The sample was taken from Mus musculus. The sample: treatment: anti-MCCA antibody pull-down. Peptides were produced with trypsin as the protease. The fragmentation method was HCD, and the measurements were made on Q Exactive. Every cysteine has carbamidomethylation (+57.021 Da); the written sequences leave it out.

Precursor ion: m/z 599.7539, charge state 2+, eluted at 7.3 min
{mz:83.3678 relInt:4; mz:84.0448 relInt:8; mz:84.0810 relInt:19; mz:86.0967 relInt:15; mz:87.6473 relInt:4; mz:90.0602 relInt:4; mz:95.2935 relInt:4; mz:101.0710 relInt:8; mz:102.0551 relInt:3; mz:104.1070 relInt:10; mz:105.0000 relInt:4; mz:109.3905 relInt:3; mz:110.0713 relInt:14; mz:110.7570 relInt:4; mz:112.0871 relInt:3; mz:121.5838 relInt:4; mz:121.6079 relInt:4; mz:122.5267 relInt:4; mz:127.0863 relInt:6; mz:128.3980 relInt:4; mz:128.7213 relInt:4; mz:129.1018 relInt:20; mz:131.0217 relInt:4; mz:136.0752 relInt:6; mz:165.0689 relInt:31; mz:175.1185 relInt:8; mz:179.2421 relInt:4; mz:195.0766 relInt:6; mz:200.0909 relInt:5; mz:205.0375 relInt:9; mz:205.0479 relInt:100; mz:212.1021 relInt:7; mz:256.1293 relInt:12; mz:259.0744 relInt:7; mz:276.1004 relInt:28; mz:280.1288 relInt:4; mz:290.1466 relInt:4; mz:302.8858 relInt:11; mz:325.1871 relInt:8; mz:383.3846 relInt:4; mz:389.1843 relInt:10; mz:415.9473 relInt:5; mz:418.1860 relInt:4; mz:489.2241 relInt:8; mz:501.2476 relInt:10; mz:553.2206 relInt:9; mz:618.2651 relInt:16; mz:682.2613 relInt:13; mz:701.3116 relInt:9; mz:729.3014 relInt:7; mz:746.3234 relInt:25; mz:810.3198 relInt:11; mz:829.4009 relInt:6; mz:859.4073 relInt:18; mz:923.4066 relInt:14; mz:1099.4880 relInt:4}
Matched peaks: [(84.0448, "immonium E-18"), (86.0967, "immonium L/I"), (101.0710, "immonium Q"), (102.0551, "immonium E"), (112.0871, "immonium R-17"), (175.1185, "y1"), (212.1021, "b2-64"), (259.0744, "b2-17"), (276.1004, "b2"), (325.1871, "b3-64"), (389.1843, "b3"), (418.1860, "y3-64"), (489.2241, "y4-64"), (553.2206, "y4"), (618.2651, "y5-64"), (682.2613, "y5"), (746.3234, "y6-64"), (810.3198, "y6"), (859.4073, "y7-64"), (923.4066, "y7")]
Best candidate: M[Oxidation]QLQEACM[Oxidation]R (99%)
Formula: C45H79N15O17S3
Matched intensity: 39%
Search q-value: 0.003
Protein's organism: Mus musculus